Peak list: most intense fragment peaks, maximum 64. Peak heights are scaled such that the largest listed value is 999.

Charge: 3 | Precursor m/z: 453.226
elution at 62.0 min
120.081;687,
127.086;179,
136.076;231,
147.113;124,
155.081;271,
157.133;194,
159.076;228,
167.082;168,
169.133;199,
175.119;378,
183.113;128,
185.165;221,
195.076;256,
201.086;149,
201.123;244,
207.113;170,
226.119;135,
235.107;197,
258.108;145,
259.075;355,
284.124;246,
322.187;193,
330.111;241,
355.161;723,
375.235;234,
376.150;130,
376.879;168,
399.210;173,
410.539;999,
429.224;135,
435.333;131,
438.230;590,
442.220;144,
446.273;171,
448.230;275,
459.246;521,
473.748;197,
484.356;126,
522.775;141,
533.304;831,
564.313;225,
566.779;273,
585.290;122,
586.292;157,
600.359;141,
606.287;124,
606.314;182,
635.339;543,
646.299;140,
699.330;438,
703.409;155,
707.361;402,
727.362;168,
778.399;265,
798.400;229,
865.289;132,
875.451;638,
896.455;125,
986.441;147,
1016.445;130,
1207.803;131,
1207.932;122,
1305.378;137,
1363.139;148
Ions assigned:
- y1, 175.119
- y2, 322.187
- y3, 459.246
- y4, 606.314
- y5, 707.361
- y6, 778.399
- y7, 875.451
- y7^2, 438.230
- y8^2, 473.748
- y10^2, 566.779
- y11^3, 410.539
- b3, 226.119
- y3-NH3, 442.220
- y7-H2O^2, 429.224
- int GEA, 258.108
- int PGE, 284.124
- int APGE, 355.161
- immonium F, 120.081
Best hit: GAPGEAPATFHFR
ID confidence: near certain, 98%
Competing matches: none
Modifications: none | Monoisotopic mass: 1356.6575 Da | Matched intensity: 42% | Backbone bonds with an ion: 10 of 12 | Protein: Glutamate-rich WD repeat-containing protein 1 (CHLRE_17g724850v5, A0A2K3CQJ9) | Protein positions: 159-171

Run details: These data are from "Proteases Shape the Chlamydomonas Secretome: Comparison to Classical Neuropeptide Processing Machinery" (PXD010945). The sample analysed here came from Chlamydomonas reinhardtii. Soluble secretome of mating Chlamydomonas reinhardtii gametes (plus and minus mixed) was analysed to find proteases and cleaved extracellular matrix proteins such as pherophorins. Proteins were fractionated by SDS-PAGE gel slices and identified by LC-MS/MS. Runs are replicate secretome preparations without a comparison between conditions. Soluble mating secretome separated by SDS-PAGE, gel slices in-gel digested with trypsin; nanoUPLC C18 reversed-phase, 3-35% acetonitrile gradient, Orbitrap Fusion DDA; Mascot search. The sample: material: soluble secretome of mating gametes; extract: SDS-PAGE gel slice, tryptic digest. enzyme=trypsin. The experiment used Orbitrap Fusion as its mass spectrometer.